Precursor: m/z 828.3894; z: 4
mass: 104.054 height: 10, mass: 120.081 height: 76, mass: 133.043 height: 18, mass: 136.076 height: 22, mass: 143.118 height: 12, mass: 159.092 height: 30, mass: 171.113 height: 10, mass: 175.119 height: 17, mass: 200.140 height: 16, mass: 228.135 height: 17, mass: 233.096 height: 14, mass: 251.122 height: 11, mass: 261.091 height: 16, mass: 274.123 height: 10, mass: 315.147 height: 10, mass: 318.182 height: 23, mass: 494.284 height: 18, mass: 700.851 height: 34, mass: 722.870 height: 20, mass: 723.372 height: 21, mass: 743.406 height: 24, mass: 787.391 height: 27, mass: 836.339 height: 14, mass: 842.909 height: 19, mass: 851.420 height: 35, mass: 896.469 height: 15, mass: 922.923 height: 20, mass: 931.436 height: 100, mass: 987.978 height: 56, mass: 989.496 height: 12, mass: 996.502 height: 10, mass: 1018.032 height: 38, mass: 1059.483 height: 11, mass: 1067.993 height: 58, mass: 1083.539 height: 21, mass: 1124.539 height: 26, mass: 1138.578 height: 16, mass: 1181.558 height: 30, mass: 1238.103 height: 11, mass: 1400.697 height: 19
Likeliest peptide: MEWQNFLNLC[+57.0215]IC[+57.0215]QETQLQHVEDYRR
Confidence: 99%
Not ruled out: n/a
Mods: carbamidomethylation on C10 and carbamidomethylation on C12
Precursor error: +5.0 ppm
Bond coverage: 12 of 24
Source protein: Envoplakin (EVPL, Q92817)
Location: 313-337
Order not shown by the fragments: M1-E2, W3-F6, T15-D22, Y23-R24
Peaks accounted for: y1 (175.119); y3 (494.284); y11 2+ (722.870); y12 2+ (787.391); y13 2+ (851.420); y14 2+ (931.436); y15 2+ (987.978); y16 2+ (1067.993); y17 2+ (1124.539); y18 2+ (1181.558); y19 2+ (1238.103); b2 (261.091); b6 (836.339); y13-NH3 2+ (842.909); y14-NH3 2+ (922.923); y16-NH3 2+ (1059.483); a2 (233.096); int. LN-CO (200.140); int. LN (228.135); int. LC[+57.0215] (274.123); int. WQ (315.147); immonium M (104.054); immonium F (120.081); immonium C(cam) (133.043); immonium Y (136.076); immonium W (159.092); y11 2+ 13C (723.372)

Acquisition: This one is from Homo sapiens. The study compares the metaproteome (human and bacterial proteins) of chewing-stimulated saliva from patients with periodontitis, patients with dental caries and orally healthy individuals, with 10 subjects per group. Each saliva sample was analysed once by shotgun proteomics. Conditions of this sample: material: stimulated saliva; extract: LysC and trypsin digest; method: nano-LC C18 reversed phase, Q Exactive HF, top12 DDA HCD. Digestion protease: trypsin. The technique used to fragment the peptides was HCD.